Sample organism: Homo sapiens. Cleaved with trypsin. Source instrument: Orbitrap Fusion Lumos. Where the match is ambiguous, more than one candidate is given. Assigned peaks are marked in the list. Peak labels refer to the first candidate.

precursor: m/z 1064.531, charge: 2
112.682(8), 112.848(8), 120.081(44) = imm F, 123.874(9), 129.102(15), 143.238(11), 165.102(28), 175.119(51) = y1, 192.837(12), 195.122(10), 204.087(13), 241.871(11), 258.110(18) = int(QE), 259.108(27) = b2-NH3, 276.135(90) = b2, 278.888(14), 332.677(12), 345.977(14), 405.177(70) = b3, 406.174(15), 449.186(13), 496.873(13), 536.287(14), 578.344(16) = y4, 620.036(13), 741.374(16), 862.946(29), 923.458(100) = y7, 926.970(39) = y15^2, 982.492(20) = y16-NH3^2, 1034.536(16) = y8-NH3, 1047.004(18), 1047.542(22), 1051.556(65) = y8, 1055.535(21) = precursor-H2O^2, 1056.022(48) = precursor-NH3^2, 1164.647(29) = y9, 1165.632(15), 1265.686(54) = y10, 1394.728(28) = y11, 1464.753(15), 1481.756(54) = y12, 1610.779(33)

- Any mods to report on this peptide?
  No modifications to list.

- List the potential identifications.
  FQELESETLKSEEFQKR (confident)

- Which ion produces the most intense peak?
  The ion y7 accounts for m/z 923.458: the last 7 residues (SEEFQKR), charge 1+.

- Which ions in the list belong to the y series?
  y1, y4, y7, y8, y9, y10, y11, y12 and y15.

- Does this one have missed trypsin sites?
  The missed-cleavage count is 2, with no cut after K10 and K16.

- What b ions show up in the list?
  b2 and b3.